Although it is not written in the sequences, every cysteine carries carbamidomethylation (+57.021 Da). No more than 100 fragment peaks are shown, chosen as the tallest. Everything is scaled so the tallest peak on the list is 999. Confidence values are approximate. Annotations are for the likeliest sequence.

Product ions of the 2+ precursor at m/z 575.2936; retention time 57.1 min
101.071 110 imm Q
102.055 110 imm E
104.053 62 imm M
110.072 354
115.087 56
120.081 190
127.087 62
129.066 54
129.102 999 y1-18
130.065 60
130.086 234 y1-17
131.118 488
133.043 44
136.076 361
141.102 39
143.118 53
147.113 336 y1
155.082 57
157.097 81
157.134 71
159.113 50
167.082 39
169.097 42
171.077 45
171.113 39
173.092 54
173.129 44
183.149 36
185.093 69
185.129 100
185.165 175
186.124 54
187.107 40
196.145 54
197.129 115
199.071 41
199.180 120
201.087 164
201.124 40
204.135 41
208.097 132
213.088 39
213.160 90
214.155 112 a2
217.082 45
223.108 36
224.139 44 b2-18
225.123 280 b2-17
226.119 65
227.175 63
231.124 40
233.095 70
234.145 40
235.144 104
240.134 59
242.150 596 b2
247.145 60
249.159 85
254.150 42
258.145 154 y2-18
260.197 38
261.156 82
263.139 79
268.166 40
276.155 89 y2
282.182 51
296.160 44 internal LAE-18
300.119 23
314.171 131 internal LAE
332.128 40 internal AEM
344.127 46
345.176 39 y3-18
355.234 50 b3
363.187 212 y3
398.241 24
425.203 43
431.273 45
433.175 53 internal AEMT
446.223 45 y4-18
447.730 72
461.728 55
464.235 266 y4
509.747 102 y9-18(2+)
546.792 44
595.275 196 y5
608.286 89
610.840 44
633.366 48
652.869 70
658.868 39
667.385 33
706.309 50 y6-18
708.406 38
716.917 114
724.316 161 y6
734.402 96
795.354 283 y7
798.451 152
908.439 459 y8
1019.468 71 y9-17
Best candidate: IQLAEMTSEK
Confidence in the match: 0.99
Other contenders: none
Mods: none
Precursor error: -1.8 ppm
Explained intensity: 48%
Backbone bonds with an ion: 8 of 9
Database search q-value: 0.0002
Source protein: GRIP and coiled-coil domain-containing protein 2 (Gcc2, Q8CHG3)
Position in protein: 1257-1266
Organism: Mus musculus

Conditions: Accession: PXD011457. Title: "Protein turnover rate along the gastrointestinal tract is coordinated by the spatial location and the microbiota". The sample under study is from Mus musculus. Recorded for this sample: fraction: SAX fraction pH 11. The digest was prepared with trypsin. Ions fragmented via HCD.